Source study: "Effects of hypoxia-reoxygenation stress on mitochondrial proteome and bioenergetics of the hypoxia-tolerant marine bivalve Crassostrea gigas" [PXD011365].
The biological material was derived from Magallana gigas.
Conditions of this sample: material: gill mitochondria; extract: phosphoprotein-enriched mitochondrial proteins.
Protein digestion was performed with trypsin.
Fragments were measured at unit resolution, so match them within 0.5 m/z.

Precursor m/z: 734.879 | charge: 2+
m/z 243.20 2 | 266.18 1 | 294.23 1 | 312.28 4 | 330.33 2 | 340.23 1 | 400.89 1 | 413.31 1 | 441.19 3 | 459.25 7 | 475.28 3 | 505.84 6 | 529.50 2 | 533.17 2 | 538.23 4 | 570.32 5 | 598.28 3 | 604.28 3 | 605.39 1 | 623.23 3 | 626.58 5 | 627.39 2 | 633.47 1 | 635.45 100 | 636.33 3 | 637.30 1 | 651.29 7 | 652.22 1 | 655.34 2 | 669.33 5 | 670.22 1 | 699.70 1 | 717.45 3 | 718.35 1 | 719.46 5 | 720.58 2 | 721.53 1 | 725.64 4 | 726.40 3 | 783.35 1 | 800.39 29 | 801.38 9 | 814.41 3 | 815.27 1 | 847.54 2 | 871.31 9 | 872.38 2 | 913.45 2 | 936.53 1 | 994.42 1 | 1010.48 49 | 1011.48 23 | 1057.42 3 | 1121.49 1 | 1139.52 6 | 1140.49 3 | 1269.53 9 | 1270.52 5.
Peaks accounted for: {"y(4)": 475.28, "y(5) +E": 604.28, "y(7) +PV": 800.39, "y(9) +PL": 1010.48, "y(9)++": 505.84, "y(10) +E": 1139.52, "y(10)++": 570.32, "b(4)": 459.25, "b(6) +PL": 669.33, "b(3)-H2O": 312.28, "b(4)-H2O": 441.19, "b(5)-H2O": 538.23, "b(6)-H2O": 651.29, "y(5) isotope": 605.39, "b(6)-H2O isotope": 652.22, "b(6) isotope": 670.22, "y(7) isotope": 801.38, "y(9) isotope": 1011.48, "y(10) isotope": 1140.49}
ID: ESIEPLPVEDVNK
Conf.: 0.99
Modified residues: none | Calculated mass: 1467.7457 Da | Explained intensity: 47% | Bonds covered: 5 of 12 | Taxon: Magallana gigas | Stretches of unproven order: E1-I3, P5-L6, P7-V8, D10-K13